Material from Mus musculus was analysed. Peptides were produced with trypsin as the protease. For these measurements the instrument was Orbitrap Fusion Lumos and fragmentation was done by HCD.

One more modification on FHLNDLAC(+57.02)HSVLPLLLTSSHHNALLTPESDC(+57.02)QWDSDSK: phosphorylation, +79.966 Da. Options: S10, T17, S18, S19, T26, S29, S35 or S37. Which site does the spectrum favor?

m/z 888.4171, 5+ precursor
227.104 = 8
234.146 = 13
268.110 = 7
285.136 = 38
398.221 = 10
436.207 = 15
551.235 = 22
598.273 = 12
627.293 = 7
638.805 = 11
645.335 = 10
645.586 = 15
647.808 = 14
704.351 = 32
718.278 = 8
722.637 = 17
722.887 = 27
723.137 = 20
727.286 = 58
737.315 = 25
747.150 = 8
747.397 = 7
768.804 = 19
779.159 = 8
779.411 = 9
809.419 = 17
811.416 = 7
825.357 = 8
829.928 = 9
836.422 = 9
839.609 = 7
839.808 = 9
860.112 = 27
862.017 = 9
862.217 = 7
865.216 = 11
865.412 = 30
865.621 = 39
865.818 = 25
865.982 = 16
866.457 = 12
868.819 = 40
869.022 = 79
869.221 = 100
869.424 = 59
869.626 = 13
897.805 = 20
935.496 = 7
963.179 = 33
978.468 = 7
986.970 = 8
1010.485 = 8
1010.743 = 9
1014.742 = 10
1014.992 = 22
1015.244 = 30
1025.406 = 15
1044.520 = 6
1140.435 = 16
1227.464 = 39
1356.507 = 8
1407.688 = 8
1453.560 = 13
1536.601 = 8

T26 is the modified position, so the peptide reads FHLNDLAC(+57.02)HSVLPLLLTSSHHNALLT(+79.97)PESDC(+57.02)QWDSDSK. Compatible with y12^2 at 727.286, y10 at 1227.464 and y12 at 1453.560: T26. Not compatible: S29. Agreement with b23^3 at 860.112, b24^3 at 897.805 and b25^3 at 935.496 is found for T26 but not for S19. A modification at T26 accounts for b23^3 at 860.112, b24^3 at 897.805 and b25^3 at 935.496, whereas one at S18 does not.

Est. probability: 0.90
Marked peaks: 869.221 p-98^5+2i | 869.022 p-98^5+i | 869.424 p-98^5+3i | 727.286 y12^2 | 868.819 p-98^5 | 1227.464 y10 | 285.136 b2 | 704.351 b12^2 | 860.112 b23^3 | 865.818 y14-17^2 | 737.315 y6 | 551.235 y5 | 897.805 b24^3 | 768.804 y13-98^2 | 809.419 b14^2 | 1140.435 y9 | 436.207 y4 | 1025.406 y8 | 647.808 b11^2 | 1453.560 y12 | 234.146 y2 | 598.273 b10^2 | 638.805 b11-18^2 | 398.221 b3 | 718.278 y12-18^2 | 1356.507 y11 | 227.104 internal-PE | 1407.688 b12 | 1536.601 y13-98 | 627.293 b5 | 811.416 b7 | 935.496 b25^3